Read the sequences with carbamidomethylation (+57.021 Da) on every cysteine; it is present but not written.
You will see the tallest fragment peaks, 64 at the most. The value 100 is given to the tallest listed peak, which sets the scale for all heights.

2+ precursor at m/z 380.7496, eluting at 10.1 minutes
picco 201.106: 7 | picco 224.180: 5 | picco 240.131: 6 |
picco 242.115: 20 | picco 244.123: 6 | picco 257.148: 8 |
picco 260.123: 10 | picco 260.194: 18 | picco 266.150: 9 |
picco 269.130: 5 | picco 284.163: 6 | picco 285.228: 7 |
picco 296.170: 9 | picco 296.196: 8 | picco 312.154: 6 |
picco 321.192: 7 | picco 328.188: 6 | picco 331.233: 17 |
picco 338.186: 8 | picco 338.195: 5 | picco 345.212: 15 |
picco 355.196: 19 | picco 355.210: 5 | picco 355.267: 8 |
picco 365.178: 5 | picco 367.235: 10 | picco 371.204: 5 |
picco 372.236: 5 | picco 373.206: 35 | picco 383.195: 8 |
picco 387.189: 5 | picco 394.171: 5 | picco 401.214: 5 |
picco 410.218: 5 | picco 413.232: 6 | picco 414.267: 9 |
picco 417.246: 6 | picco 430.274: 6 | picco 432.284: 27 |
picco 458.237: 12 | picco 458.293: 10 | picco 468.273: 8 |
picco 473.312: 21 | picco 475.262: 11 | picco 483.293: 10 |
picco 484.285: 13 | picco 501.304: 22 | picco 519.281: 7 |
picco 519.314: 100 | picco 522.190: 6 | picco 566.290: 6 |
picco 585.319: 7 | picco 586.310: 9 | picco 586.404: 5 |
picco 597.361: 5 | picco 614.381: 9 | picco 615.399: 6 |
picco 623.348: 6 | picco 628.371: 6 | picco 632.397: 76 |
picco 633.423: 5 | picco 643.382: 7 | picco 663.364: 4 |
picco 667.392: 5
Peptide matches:
#1 KISTALK | 0.99
Chemical formula: C34H65N9O10
Calculated monoisotopic mass: 759.4854 Da
Precursor mass error: -1.0 ppm
Explained intensity: 53%
Bond coverage: 6 of 6
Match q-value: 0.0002
Protein's organism: Brucella abortus
Precursor neutral mass: 759.485 Da
Fragment matches: 260.194 y2+, 331.233 y3+, 432.284 y4+, 519.314 y5+, 632.397 y6+, 430.274 b4+, 501.304 b5+, 614.381 b6+, 414.267 y4-H2O+, 224.180 b2-H2O+, 413.232 b4-NH3+, 483.293 b5-H2O+, 484.285 b5-NH3+, 597.361 b6-NH3+, 372.236 p-NH3++, 242.115 internal STA-H2O, 260.123 internal STA, 373.206 internal ISTA

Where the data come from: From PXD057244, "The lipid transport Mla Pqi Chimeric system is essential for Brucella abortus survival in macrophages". Origin (species): Brucella abortus. Sample conditions: material: cell lysate; extract: Strep-tag affinity pull-down of MpcA (MagStrep XT beads). Cleaved with trypsin. Spectra from timsTOF Pro.